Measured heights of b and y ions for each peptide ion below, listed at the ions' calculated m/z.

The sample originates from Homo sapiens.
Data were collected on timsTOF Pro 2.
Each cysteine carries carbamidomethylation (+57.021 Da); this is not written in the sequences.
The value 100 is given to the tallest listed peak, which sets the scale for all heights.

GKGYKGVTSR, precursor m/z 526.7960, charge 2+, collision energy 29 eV
363.199 (10) y3+
406.208 (32) b4+
462.267 (17) y4+
519.289 (100) y5+
534.303 (15) b5+
591.325 (14) b6+
647.383 (26) y6+
690.393 (28) b7+
810.447 (29) y7+
867.468 (71) y8+

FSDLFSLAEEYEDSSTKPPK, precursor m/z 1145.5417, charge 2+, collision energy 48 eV
341.218 (100) y3+
463.219 (81) b4+
744.425 (96) y7+
1010.483 (58) b9+
1302.589 (40) b11+
1409.643 (40) y12+
1480.680 (23) y13+

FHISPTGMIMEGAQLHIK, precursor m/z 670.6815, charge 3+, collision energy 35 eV
260.197 (32) y2+
285.135 (61) b2+
370.690 (30) b7++
397.256 (91) y3+
398.219 (71) b3+
436.210 (32) b8++
448.253 (18) y8++
485.251 (61) b4+
492.752 (61) b9++
510.340 (40) y4+
513.774 (53) y9++
558.272 (8) b10++
570.316 (20) y10++
582.303 (6) b5+
622.794 (6) b11++
638.398 (63) y5+
709.436 (13) y6+
740.373 (100) b7+
763.397 (33) y14++
766.457 (93) y7+
806.913 (22) y15++
871.413 (50) b8+
895.500 (64) y8+
984.497 (61) b9+
1026.540 (50) y9+
1115.538 (57) b10+
1139.624 (49) y10+
1327.686 (36) y12+
1613.781 (18) b15+

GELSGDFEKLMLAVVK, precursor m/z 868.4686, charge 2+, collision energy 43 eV
187.071 (100) b2+
246.181 (45) y2+
300.155 (35) b3+
345.250 (34) y3+
416.287 (66) y4+
529.371 (7) y5+
559.236 (19) b6+
660.411 (37) y6+
773.495 (28) y7+
835.347 (40) b8+
901.590 (26) y8+
963.442 (7) b9+
1030.633 (30) y9+
1076.526 (10) b10+
1177.701 (7) y10+
1207.566 (30) b11+
1292.728 (7) y11+
1320.650 (7) b12+
1391.688 (15) b13+
1436.782 (24) y13+
1490.756 (8) b14+

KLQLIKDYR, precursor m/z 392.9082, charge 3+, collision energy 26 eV
175.119 (45) y1+
242.186 (8) b2+
338.182 (100) y2+
453.209 (87) y3+
483.329 (34) b4+
581.304 (32) y4+
694.388 (45) y5+
807.472 (7) y6+